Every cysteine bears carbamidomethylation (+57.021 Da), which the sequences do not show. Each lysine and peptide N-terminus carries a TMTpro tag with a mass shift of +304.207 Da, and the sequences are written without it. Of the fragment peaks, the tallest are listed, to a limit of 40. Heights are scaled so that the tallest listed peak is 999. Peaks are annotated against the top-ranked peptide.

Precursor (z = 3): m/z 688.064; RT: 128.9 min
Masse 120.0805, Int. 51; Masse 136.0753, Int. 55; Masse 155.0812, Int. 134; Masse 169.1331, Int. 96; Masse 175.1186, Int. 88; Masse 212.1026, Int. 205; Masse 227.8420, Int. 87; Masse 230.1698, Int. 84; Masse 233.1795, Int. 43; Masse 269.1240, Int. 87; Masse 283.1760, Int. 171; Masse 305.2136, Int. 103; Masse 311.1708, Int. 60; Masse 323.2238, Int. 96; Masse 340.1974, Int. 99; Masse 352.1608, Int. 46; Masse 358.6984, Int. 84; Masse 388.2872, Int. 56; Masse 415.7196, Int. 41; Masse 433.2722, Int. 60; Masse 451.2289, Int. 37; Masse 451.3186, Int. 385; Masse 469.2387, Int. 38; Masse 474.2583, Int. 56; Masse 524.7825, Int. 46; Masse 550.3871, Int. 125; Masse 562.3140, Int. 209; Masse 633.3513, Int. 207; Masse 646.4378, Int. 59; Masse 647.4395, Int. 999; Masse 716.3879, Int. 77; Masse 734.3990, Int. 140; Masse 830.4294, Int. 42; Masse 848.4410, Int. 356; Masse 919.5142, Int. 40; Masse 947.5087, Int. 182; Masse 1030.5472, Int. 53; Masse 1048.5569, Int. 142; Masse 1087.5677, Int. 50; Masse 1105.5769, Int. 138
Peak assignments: 451.3186: y1 +K | 550.3871: y2 +V | 647.4395: y3 +P | 433.2722: b2 +GA | 562.3140: b3 +E | 633.3513: b4 +A | 734.3990: b5 +T | 848.4410: b6 +N | 947.5087: b7 +V | 1048.5569: b8 +T | 1105.5769: b9 +G | 716.3879: b5-H2O | 830.4294: b6-H2O | 1030.5472: b8-H2O | 1087.5677: b9-H2O | 919.5142: a7 | 155.0812: GP internal | 212.1026: GPG internal | 269.1240: GPGG internal | 311.1708: PGGV internal | 305.2136: cleaved tag
Best match: GAEATNVTGPGGVPVK
Certainty: 0.99
Molecular formula: C78[13C]14H154N20[15N]4O28
Source protein: Y-box-binding protein 2 (YBX2, Q9Y2T7)

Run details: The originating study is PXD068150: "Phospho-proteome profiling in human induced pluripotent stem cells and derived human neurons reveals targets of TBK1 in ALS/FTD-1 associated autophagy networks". Organism: Homo sapiens. Sample details: method: TMTpro 18-plex, Orbitrap HCD MS2. The protein sample was treated with trypsin for digestion. Dissociation method: HCD.